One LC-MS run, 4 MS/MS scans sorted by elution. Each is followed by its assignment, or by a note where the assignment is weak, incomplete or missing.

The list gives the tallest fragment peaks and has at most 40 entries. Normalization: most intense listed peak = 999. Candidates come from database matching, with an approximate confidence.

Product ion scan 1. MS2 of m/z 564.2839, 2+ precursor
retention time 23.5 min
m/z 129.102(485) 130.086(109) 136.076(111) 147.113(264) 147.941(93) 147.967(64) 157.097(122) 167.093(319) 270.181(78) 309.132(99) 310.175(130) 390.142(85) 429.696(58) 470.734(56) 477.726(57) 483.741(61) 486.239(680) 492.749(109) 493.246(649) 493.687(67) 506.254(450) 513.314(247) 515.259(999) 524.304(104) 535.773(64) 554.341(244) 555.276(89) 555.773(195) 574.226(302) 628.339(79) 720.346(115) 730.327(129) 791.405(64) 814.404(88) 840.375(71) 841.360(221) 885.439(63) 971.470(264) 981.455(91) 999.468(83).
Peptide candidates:
- GVLQRPSY[Phospho]K, high, 99%
Elemental formula: C47H79N14O16P
Bonds covered: 7 of 8
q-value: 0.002
Annotation:
m/z 129.102(485) [a2] 130.086(109) [y1-NH3] 136.076(111) [Imm-Y] 147.113(264) [y1] 147.941(93) [?] 147.967(64) [?] 157.097(122) [b2] 167.093(319) [?] 270.181(78) [b3] 309.132(99) [?] 310.175(130) [?] 390.142(85) [y2] 429.696(58) [y6 2+] 470.734(56) [?] 477.726(57) [y7-NH3 2+] 483.741(61) [?] 486.239(680) [y7 2+] 492.749(109) [?] 493.246(649) [?] 493.687(67) [?] 506.254(450) [?] 513.314(247) [?] 515.259(999) [?] 524.304(104) [?] 535.773(64) [y8 2+] 554.341(244) [b5] 555.276(89) [precursor-H2O 2+] 555.773(195) [precursor-NH3 2+] 574.226(302) [y4] 628.339(79) [?] 720.346(115) [?] 730.327(129) [y5] 791.405(64) [?] 814.404(88) [?] 840.375(71) [y6-H2O] 841.360(221) [y6-NH3] 885.439(63) [?] 971.470(264) [y7] 981.455(91) [b8] 999.468(83) [?].

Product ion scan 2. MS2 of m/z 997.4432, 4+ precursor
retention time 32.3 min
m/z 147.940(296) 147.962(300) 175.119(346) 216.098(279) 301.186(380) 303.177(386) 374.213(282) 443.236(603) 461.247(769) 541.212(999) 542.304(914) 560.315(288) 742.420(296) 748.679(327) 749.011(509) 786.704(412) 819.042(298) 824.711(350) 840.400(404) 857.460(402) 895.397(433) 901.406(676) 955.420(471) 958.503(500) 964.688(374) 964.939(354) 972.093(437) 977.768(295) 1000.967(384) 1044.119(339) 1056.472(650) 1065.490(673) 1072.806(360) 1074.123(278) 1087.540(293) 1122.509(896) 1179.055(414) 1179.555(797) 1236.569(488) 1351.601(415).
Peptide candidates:
- TGGIGDSRPPSFHPHAGGGSQENLDNDTETDSLVS[Phospho]AQR, medium, 80%
- TGGIGDSRPPSFHPHAGGGSQENLDNDTETDS[Phospho]LVSAQR, very low, 10%
Too few site-determining ions to place the modification firmly.
Annotation, taking the likeliest candidate:
m/z 147.940(296) [?] 147.962(300) [?] 175.119(346) [y1] 216.098(279) [b3] 301.186(380) [?] 303.177(386) [y2] 374.213(282) [y3] 443.236(603) [y4-H3PO4] 461.247(769) [?] 541.212(999) [y4] 542.304(914) [y5-H3PO4] 560.315(288) [?] 742.420(296) [y7-H3PO4] 748.679(327) [b23 3+] 749.011(509) [b23 3+ 13C] 786.704(412) [?] 819.042(298) [?] 824.711(350) [b25 3+] 840.400(404) [y7] 857.460(402) [?] 895.397(433) [?] 901.406(676) [?] 955.420(471) [y8] 958.503(500) [y9-H3PO4] 964.688(374) [?] 964.939(354) [?] 972.093(437) [?] 977.768(295) [b29 3+] 1000.967(384) [b21 2+] 1044.119(339) [?] 1056.472(650) [y9] 1065.490(673) [b22 2+] 1072.806(360) [?] 1074.123(278) [?] 1087.540(293) [y10-H3PO4] 1122.509(896) [b23 2+] 1179.055(414) [b24 2+] 1179.555(797) [b24 2+ 13C] 1236.569(488) [b25 2+] 1351.601(415) [?].

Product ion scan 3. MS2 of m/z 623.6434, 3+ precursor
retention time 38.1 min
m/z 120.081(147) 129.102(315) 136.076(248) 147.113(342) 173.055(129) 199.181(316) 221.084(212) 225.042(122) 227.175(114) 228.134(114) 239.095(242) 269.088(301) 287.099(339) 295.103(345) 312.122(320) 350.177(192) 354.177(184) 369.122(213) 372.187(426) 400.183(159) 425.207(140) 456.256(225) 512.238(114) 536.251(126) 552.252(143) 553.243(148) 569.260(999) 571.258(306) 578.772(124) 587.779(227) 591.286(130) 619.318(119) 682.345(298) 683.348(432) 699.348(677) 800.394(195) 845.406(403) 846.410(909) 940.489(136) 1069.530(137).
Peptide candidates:
- IIYHLDGQETPY[Phospho]LVK, fairly high, 90%
Elemental formula: C84H130N19O27P
Bonds covered: 5 of 14
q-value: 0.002
Annotation:
m/z 120.081(147) [?] 129.102(315) [y1-H2O] 136.076(248) [Imm-Y] 147.113(342) [y1] 173.055(129) [?] 199.181(316) [a2] 221.084(212) [?] 225.042(122) [?] 227.175(114) [b2] 228.134(114) [?] 239.095(242) [?] 269.088(301) [?] 287.099(339) [?] 295.103(345) [?] 312.122(320) [?] 350.177(192) [y5 2+] 354.177(184) [?] 369.122(213) [?] 372.187(426) [?] 400.183(159) [?] 425.207(140) [?] 456.256(225) [?] 512.238(114) [?] 536.251(126) [?] 552.252(143) [?] 553.243(148) [PY[Phospho]LV internal] 569.260(999) [?] 571.258(306) [?] 578.772(124) [?] 587.779(227) [?] 591.286(130) [?] 619.318(119) [?] 682.345(298) [?] 683.348(432) [?] 699.348(677) [y5] 800.394(195) [y6] 845.406(403) [?] 846.410(909) [?] 940.489(136) [b8] 1069.530(137) [b9].

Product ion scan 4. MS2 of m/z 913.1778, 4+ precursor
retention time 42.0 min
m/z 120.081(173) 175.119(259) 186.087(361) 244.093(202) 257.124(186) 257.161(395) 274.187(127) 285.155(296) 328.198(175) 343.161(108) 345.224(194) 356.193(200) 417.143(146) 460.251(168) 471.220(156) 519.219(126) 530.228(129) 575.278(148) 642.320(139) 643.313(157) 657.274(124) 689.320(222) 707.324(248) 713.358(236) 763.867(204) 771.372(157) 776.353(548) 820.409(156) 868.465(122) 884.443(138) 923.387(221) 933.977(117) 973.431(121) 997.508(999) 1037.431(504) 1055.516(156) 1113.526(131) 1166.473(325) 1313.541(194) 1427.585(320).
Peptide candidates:
- GGAVAADGRIEPGDM[Oxidation]LLQVNEINFENM[Oxidation]SNDDAVR, high, 98%
Elemental formula: C150H241N45O57S2
Bonds covered: 23 of 33
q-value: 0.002
Annotation:
m/z 120.081(173) [Imm-F] 175.119(259) [y1] 186.087(361) [b3] 244.093(202) [NE internal] 257.124(186) [?] 257.161(395) [y2-NH3] 274.187(127) [y2] 285.155(296) [b4] 328.198(175) [y3-NH3] 343.161(108) [VNE internal] 345.224(194) [y3] 356.193(200) [b5] 417.143(146) [PGDM[Oxidation] internal] 460.251(168) [y4] 471.220(156) [QVNE internal] 519.219(126) [y9 2+] 530.228(129) [PGDM[Oxidation]L internal] 575.278(148) [y5] 642.320(139) [?] 643.313(157) [PGDM[Oxidation]LL internal] 657.274(124) [y11 2+] 689.320(222) [y6] 707.324(248) [b15 2+] 713.358(236) [?] 763.867(204) [b16 2+] 771.372(157) [?] 776.353(548) [y7] 820.409(156) [b17 2+] 868.465(122) [b10] 884.443(138) [b18 2+] 923.387(221) [y8] 933.977(117) [b19 2+] 973.431(121) [y9-CH4SO] 997.508(999) [b11] 1037.431(504) [y9] 1055.516(156) [b21 2+] 1113.526(131) [?] 1166.473(325) [y10] 1313.541(194) [y11] 1427.585(320) [y12].

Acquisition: Sample origin: Homo sapiens. Experimental condition: strain: HEK293; material: immunoprecipitated FLAG-DVL3 gel band from cells; genotype: FLAG-DVL3 overexpression; extract: TiO2 phosphopeptide enrichment; method: nanoLC-MS/MS DDA HCD, 65 min gradient. Proteins were proteolysed with trypsin. Frag. method: HCD.